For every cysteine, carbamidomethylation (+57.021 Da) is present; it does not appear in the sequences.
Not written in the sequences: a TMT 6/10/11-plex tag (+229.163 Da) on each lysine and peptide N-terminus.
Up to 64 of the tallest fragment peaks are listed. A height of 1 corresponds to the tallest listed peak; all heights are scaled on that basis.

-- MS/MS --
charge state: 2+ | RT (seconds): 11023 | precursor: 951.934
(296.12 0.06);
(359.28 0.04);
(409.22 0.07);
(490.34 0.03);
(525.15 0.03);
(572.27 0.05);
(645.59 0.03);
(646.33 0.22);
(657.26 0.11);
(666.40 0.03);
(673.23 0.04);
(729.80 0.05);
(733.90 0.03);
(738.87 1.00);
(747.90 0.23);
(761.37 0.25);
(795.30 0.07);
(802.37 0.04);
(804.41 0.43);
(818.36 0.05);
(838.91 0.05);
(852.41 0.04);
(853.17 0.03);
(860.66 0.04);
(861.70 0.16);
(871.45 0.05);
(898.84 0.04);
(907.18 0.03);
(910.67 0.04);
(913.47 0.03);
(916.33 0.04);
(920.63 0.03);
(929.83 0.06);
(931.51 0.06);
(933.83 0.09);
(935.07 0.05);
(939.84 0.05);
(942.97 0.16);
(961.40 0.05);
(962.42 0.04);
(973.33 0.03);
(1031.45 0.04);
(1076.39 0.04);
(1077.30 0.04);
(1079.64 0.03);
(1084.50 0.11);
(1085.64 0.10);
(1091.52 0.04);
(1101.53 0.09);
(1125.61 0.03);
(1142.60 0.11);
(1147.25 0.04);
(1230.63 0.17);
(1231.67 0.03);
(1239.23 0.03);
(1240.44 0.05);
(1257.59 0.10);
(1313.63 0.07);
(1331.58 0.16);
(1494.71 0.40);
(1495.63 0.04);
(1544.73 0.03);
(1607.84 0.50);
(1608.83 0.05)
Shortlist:
  EMGVDPDQETYINY (99%)
PTMs: only the fixed ones | Intensity explained: 46% | Backbone bonds with an ion: 10 of 13 | Source protein: Leucine-rich PPR motif-containing protein, mitochondrial (Lrpprc, Q5SGE0) | Residues: 466-479 | Organism: Rattus norvegicus | Termini: one end was not made by the enzyme
Annotation: y2+ = 296.12, y3+ = 409.22, y4+ = 572.27, y5+ = 673.23, y6+ = 802.37, y9+ = 1142.60, y10+ = 1257.59, y13+ = 1544.73, b1+ = 359.28, b2+ = 490.34, b4+ = 646.33, b5+ = 761.37, b7+ = 973.33, b8+ = 1101.53, b9+ = 1230.63, b10+ = 1331.58, b11+ = 1494.71, b12+ = 1607.84, y7-NH3+ = 913.47, y10-NH3+ = 1240.44, b8-NH3+ = 1084.50, b10-H2O+ = 1313.63, parent-H2O++ = 942.97, b9+ isotope = 1231.67, b11+ isotope = 1495.63, b12+ isotope = 1608.83

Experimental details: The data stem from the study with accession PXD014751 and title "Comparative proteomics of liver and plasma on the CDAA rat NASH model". Taxonomy: Rattus norvegicus. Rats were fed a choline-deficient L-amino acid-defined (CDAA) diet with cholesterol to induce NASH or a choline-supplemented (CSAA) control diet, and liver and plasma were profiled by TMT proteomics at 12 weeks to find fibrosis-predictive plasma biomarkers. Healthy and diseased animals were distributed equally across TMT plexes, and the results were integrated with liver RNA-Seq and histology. Sample conditions: strain: Han Wistar (RjHan:WI); time: 12 weeks on diet; diet: CDAA and CSAA animals mixed in one TMT plex. Proteolytic enzyme: trypsin. These are CID spectra acquired on Orbitrap Fusion Lumos. Fragment masses are of low resolution, good to about 0.5 m/z.